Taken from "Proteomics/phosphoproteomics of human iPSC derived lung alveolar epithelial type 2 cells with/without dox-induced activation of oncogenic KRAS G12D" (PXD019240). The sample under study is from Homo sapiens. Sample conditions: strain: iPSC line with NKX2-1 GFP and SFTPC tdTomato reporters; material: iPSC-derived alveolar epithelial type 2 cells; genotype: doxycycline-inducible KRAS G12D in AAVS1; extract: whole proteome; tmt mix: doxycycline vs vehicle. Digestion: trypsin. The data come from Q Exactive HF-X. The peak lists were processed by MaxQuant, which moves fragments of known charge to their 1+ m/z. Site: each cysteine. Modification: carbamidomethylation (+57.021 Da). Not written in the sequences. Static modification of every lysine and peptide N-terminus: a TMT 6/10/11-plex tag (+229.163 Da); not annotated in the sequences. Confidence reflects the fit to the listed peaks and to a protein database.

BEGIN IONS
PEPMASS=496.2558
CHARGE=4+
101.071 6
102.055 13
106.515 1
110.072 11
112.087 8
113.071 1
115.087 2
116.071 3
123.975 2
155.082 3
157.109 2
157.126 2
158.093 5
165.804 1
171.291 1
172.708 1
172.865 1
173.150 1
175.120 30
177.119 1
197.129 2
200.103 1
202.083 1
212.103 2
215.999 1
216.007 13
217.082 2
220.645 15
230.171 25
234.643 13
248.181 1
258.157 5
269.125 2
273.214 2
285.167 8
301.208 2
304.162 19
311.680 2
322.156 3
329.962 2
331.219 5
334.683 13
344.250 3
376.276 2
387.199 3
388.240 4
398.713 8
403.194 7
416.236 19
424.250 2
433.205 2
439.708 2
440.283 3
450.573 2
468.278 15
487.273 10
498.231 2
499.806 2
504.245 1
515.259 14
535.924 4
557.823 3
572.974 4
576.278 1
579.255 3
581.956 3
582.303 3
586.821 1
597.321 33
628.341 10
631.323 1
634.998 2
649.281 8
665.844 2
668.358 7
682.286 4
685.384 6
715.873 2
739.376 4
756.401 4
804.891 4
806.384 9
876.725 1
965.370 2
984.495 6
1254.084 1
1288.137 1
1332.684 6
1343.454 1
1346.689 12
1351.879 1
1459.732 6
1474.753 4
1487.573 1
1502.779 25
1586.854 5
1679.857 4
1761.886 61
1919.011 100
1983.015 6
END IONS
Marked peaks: 102.06 E immonium, 112.09 R-NH3 immonium, 157.11 y1-H2O, 158.09 y1-NH3, 175.12 y1, 230.17 whole tag, 273.21 a1, 301.21 b1, 304.16 y2, 388.24 a2, 403.19 y6++, 416.24 b2, 433.21 y3, 487.27 b3, 649.28 y5, 739.38 y10-H2O++, 1502.78 y11-CH4SO
Suggested sequence: ADAM[Oxidation]AKDRSEEER, probability 0.99
Theoretical neutral mass: 1980.9940 Da | Precursor error: +0.0 ppm | Matched intensity: 26% | Species: Homo sapiens | Order not fixed by the main ion series: M4-D7, S9-E10